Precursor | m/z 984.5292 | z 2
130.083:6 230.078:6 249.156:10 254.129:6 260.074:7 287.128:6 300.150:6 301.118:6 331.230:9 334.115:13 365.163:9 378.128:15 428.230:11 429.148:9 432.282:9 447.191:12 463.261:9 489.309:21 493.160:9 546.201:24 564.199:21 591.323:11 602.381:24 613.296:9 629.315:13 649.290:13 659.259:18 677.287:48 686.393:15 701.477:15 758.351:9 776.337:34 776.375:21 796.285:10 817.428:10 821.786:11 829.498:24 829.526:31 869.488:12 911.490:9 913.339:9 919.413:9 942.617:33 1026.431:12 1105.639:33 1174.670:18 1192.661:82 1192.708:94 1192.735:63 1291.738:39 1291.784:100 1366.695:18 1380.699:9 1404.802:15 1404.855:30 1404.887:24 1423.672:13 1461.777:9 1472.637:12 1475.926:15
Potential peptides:
- TEM(+15.99)DALVSYLQVLGTAIK, very high
Molecular formula: C87H146N20O29S | Theoretical neutral mass: 1967.0285 Da | Error: +7.8 ppm | Cleavages seen: 12 of 17 | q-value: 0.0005 | Stretches of unproven order: T1-E2, S8-Y9, Q11-V12, A16-K18
Peak identities: 331.23 (y3) | 432.28 (y4) | 489.31 (y5) | 602.38 (y6) | 829.53 (y8) | 1192.71 (y11) | 1291.78 (y12) | 1404.86 (y13) | 869.49 (y16²⁺) | 378.13 (b3) | 493.16 (b4) | 564.20 (b5) | 677.29 (b6) | 776.34 (b7) | 1026.43 (b9) | 1174.67 (y11-H2O) | 659.26 (b6-H2O) | 758.35 (b7-H2O) | 649.29 (a6) | 447.19 (internal M(+15.99)DAL)

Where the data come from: Cleaved with trypsin. The mass spectrometer used for acquisition was Q Exactive HF.